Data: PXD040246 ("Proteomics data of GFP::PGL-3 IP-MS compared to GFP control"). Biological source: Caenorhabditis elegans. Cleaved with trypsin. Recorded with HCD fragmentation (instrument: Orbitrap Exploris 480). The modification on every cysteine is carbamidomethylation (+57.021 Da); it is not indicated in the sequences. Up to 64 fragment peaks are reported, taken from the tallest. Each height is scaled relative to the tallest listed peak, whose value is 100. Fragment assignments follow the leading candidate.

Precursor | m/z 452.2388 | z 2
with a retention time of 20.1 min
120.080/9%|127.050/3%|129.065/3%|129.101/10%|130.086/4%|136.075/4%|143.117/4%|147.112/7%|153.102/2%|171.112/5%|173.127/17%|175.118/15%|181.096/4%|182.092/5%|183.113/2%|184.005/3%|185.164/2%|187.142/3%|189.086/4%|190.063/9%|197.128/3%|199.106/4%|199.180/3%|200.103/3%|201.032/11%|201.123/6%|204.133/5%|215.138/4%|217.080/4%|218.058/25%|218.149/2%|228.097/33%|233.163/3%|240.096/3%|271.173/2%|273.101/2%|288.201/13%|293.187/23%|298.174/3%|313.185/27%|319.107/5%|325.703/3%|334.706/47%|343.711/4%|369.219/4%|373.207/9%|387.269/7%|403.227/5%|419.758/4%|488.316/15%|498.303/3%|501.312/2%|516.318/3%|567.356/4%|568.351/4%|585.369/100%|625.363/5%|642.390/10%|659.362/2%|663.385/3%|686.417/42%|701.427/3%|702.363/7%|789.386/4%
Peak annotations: 171.112 [internal TP-CO], 173.127 [internal TV-CO], 175.118 [y1], 181.096 [internal TP-H2O], 183.113 [internal TV-H2O], 190.063 [a2], 199.106 [internal TP], 201.123 [internal TV], 218.058 [b2], 271.173 [y2-NH3], 288.201 [y2], 293.187 [y5(2+)], 298.174 [internal PTV], 319.107 [b3], 334.706 [y6-H2O(2+)], 343.711 [y6(2+)], 387.269 [y3], 488.316 [y4], 567.356 [y5-H2O], 585.369 [y5], 686.417 [y6]
First choice: GCTPTVLR - 99%
Modified residues: only the fixed ones
Explained intensity: 60%
Species: Caenorhabditis elegans
Observed mass: 902.463 Da
Order not fixed by the main ion series: G1-C2